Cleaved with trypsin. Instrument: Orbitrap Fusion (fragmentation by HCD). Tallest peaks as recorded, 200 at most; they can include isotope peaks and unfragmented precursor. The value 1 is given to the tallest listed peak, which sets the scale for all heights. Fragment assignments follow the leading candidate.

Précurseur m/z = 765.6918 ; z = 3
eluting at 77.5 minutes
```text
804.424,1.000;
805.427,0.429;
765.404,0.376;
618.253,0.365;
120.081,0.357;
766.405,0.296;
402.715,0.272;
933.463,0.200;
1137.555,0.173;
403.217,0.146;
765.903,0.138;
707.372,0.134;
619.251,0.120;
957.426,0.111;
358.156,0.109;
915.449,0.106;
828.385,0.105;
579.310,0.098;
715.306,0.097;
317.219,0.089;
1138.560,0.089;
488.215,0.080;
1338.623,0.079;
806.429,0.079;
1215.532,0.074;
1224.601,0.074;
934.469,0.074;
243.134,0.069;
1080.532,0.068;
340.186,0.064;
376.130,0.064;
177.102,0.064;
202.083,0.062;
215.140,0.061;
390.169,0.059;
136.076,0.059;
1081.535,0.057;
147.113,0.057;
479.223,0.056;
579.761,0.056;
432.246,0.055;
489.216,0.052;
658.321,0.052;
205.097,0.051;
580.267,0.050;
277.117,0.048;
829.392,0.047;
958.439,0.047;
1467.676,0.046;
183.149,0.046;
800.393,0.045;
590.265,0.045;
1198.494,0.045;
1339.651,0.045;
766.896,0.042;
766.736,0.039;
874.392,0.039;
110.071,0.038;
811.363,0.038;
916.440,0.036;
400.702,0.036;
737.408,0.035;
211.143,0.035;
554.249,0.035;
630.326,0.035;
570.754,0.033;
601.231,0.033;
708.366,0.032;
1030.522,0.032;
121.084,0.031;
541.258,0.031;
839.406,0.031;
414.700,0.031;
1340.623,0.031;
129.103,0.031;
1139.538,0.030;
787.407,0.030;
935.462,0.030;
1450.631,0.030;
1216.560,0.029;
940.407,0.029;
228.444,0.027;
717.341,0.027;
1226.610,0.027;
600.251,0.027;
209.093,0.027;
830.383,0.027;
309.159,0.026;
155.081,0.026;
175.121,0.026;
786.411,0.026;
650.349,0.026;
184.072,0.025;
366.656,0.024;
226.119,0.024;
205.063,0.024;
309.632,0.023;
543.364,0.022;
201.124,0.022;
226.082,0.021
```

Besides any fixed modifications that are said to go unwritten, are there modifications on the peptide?
Yes, it bears oxidation on M3.

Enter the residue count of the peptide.
It has 22 residues.

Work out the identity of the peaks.
147.113 -> y1 +K, 317.219 -> y3 +GL, 432.246 -> y4 +D, 579.310 -> y5 +F, 650.349 -> y6 +A, 707.372 -> y7 +G, 804.424 -> y8 +P, 402.715 -> y8++, 933.463 -> y9 +E, 1080.532 -> y10 +F, 1137.555 -> y11 +G, 1224.601 -> y12 +S, 1338.623 -> y13 +N, 1467.676 -> y14 +E, 839.406 -> y16++ +PL, 243.134 -> b2 +IE, 390.169 -> b3 +M[Oxidation], 618.253 -> b6 +GGN, 715.306 -> b7 +P, 828.385 -> b8 +L, 957.426 -> b9 +E, 1215.532 -> b12 +NSG, 129.103 -> y1-H2O, 786.411 -> y8-H2O, 787.407 -> y8-NH3, 915.449 -> y9-H2O, 916.440 -> y9-NH3, 1450.631 -> y14-NH3, 600.251 -> b6-H2O, 601.231 -> b6-NH3, 811.363 -> b8-NH3, 940.407 -> b9-NH3, 1198.494 -> b12-NH3, 215.140 -> a2, 800.393 -> a8, 155.081 -> internal PG, 177.102 -> internal GF-CO, 183.149 -> internal PL-CO, 184.072 -> internal NS-H2O, 202.083 -> internal NS, 205.063 -> internal M[Oxidation]G, 205.097 -> internal GF, 211.143 -> internal PL, 226.119 -> internal PGA, 277.117 -> internal FE, 340.186 -> internal PLE, 376.130 -> internal M[Oxidation]GGN, 488.215 -> internal PGAFD, 541.258 -> internal PLENS, 120.081 -> imm F, 121.084 -> imm F isotope, 403.217 -> y8++ isotope, 489.216 -> internal PGAFD isotope, 619.251 -> b6 isotope, 805.427 -> y8 isotope, 806.429 -> y8 2nd isotope, 829.392 -> b8 isotope, 934.469 -> y9 isotope, 1081.535 -> y10 isotope, 1138.560 -> y11 isotope

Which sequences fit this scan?
IEM[Oxidation]GGNPLENSGFEPGAFDGLK
Probability: 99%

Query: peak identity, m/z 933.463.
The signal at m/z 933.463 corresponds to y9, namely the last 9 residues (EPGAFDGLK), charge 1+.